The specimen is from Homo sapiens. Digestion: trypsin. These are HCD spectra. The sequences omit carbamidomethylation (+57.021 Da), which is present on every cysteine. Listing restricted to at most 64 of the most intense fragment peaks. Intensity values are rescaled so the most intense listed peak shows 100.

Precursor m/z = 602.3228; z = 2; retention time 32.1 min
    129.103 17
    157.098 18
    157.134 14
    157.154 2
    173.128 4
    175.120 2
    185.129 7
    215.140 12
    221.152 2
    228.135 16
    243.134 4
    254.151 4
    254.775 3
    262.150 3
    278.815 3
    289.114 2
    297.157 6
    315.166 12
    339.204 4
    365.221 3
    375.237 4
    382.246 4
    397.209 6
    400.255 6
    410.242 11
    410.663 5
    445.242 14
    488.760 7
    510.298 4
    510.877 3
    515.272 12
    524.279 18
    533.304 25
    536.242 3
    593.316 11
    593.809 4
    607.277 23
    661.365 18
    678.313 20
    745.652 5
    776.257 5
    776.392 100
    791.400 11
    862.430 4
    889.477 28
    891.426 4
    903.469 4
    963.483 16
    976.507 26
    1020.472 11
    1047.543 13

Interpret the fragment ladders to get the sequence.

The precursor ion at m/z 602.3228 carries charge 2+, so its neutral mass is 1202.631 Da.

Start at 19.018 (water plus a proton) and follow the y series from the C-terminus:
y1 175.120: +156.102 = R
y2 262.150: +87.030 = S
y3 375.237: +113.087 = L/I
y5 533.304: +158.067 = maybe A + S, or G + T; order not shown
y6 661.365: +128.061 = Q
y7 776.392: +115.027 = tentatively D
y8 889.477: +113.085 = L/I
y9 976.507: +87.030 = S
y10 1047.543: +71.036 = A
Difference between MH+ and the last y ion: 156.10 = maybe R, or G + V; order not shown

b ladder (N-terminus first), start = proton (1.007):
b(n) 157.098: +156.091 = maybe R, or G + V; order not shown
b(n) 228.135: +71.037 = A
b(n) 315.166: +87.031 = S

The steps fix [156.091]ASL[115.027]Q[158.067]LSR, where a mass stands for residues that they leave open. L = Leu or Ile.

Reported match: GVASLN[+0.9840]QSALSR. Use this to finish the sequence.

The gap of 156.091 is GV, calculated 156.090.
The gap of 115.027 is N[+0.9840], calculated 115.027.
The gap of 158.067 is SA, calculated 158.069.
The whole peptide comes to 1202.626 Da, against 1202.631 measured.

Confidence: secure
Fragment ions:
129.10 → a(2)
157.10 → b(2)
157.13 → internal AL-CO
175.12 → y(1)
185.13 → internal AL
228.14 → b(3)
262.15 → y(2)
297.16 → b(4)-H2O
315.17 → b(4)
375.24 → y(3)
410.24 → b(5)-H2O
445.24 → y(8)++
488.76 → y(9)++
515.27 → y(10)-H2O++
524.28 → y(10)++
533.30 → y(5)
593.32 → parent-H2O++
593.81 → parent-NH3++
661.37 → y(6)
776.39 → y(7)
889.48 → y(8)
976.51 → y(9)
1047.54 → y(10)